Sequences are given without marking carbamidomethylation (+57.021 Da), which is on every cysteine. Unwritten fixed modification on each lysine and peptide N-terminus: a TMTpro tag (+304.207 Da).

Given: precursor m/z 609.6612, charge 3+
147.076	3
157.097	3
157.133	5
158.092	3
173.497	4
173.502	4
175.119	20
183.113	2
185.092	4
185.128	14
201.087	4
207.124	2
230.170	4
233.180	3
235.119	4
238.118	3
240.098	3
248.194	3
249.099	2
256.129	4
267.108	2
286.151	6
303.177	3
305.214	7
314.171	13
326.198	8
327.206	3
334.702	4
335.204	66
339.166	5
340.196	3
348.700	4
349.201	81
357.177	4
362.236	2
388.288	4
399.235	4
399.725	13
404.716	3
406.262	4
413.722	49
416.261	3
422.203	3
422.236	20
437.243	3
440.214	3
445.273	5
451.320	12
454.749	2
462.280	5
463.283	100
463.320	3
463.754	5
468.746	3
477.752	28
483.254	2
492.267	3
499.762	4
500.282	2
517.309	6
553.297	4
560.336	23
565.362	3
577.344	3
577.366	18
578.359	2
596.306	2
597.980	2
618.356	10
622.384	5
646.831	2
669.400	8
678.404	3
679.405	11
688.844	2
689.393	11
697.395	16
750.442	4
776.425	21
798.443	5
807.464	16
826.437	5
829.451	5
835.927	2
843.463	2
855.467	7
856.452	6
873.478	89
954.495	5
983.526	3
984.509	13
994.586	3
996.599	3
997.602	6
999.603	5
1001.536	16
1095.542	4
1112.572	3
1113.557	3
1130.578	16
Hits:
  TGPHEQPSATTLQR (99%)
Modified residues: only the fixed ones
Formula: C71[13C]7H128N22[15N]2O26
Monoisotopic mass: 1825.9607 Da
Precursor mass error: +0.6 ppm
Share of listed intensity explained: 65%
Backbone bonds with an ion: 13 of 13
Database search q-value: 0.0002
Measured neutral mass: 1825.962 Da
Peak labels: 463.283: b2, 873.478: y8, 349.201: b4 2+, 413.722: b5 2+, 477.752: b6 2+, 560.336: b3, 776.425: y7, 175.119: y1, 1001.536: y9, 1130.578: y10, 697.395: b4, 984.509: y9-NH3, 689.393: y6, 618.356: y5, 669.400: a4, 855.467: y8-H2O, 305.214: cleaved tag, 286.151: y2-NH3, 517.309: y4, 856.452: y8-NH3, 826.437: b5, 798.443: a5, 954.495: b6, 445.273: b2-H2O, 406.262: b1, 185.092: internal PS, 357.177: internal PSAT, 399.235: y3-NH3, 256.129: internal PSA, 235.119: internal PH, 416.261: y3, 492.267: y9-H2O 2+, 303.177: y2, 158.092: y1-NH3, 437.243: y8 2+, 404.716: b5-H2O 2+, 157.097: internal PS-CO, 340.196: b4-H2O 2+, 1112.572: y10-H2O, 468.746: b6-H2O 2+, 1113.557: y10-NH3, 238.118: internal PSA-H2O, 983.526: y9-H2O, 249.099: internal HE-H2O, 646.831: b10-H2O 2+, 500.282: y4-NH3, 596.306: b9-H2O 2+, 207.124: internal PH-CO, 267.108: internal HE

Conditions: Taxon: Rattus norvegicus. Sample details: material: whole brain. Proteolysis was carried out with trypsin. Instrument used: Orbitrap Fusion. Fragmentation used: HCD.